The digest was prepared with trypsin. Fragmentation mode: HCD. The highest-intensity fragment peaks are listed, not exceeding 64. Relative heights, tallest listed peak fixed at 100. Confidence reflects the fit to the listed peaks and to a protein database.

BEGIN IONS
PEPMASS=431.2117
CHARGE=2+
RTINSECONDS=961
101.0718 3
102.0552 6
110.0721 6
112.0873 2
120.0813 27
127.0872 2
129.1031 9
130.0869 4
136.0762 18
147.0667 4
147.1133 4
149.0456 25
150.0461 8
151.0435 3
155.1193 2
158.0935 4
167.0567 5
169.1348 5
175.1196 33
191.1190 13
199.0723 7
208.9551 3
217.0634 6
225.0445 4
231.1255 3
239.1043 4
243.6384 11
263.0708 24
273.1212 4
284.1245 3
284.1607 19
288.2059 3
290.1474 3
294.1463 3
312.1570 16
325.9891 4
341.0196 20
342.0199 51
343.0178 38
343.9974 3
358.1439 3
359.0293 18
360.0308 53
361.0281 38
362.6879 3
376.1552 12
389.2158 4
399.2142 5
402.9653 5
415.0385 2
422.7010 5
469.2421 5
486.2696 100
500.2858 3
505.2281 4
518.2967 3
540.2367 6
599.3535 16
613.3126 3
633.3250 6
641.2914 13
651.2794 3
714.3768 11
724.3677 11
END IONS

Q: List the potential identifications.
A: M[Oxidation]DLPVDR (confident, 99%)

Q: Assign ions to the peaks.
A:
  486.2696 y4
  175.1196 y1
  263.0708 b2
  599.3535 y5
  312.1570 b3-CH4SO
  376.1552 b3
  714.3768 y6
  243.6384 y4^2
  199.0723 b2-CH4SO
  422.7010 precursor-NH3^2
  469.2421 y4-NH3
  399.2142 precursor-CH4SO^2
  158.0935 y1-NH3
  389.2158 y3
  273.1212 y2-NH3
  290.1474 y2
  358.1439 b3-H2O
  112.0873 R-NH3 immonium

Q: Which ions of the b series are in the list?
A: b2 and b3.